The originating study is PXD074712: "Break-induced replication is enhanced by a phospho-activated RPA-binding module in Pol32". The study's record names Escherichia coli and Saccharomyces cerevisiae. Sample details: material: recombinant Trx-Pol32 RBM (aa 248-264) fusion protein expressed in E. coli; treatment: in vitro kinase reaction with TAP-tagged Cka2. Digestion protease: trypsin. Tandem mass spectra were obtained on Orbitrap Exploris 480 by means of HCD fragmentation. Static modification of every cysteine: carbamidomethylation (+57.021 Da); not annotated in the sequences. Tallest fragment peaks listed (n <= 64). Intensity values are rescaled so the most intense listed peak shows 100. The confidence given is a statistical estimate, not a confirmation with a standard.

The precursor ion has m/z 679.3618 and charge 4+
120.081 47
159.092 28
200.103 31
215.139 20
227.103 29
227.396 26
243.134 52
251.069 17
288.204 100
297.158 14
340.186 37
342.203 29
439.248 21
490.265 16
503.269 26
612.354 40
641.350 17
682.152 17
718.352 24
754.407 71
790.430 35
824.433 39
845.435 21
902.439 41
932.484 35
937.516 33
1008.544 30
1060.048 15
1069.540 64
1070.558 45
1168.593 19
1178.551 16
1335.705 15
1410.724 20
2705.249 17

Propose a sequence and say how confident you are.
LFLHTPDIAQAPELVHTLWEDLR
Probability correct: 99%

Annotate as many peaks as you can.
{"288.204": "y_2", "754.407": "y_12++", "1069.540": "y_8", "243.134": "internal-EL", "120.081": "imm(F)", "612.354": "b_5", "824.433": "b_7", "340.186": "internal-PEL", "932.484": "y_7", "937.516": "b_8", "200.103": "internal-AQ", "1008.544": "b_9", "342.203": "internal-ELV", "227.103": "internal-PE", "159.092": "imm(W)", "503.269": "y_12+++", "718.352": "y_5", "845.435": "y_14-NH3++", "215.139": "internal-TL", "1410.724": "y_11", "1168.593": "y_9", "641.350": "y_10++", "297.158": "internal-QAP"}

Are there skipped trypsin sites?
No site was missed.

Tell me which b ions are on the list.
b5, b7, b8 and b9.

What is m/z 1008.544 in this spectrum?
At m/z 1008.544 the ion is b_9, which denotes the first 9 residues (LFLHTPDIA), charge 1+.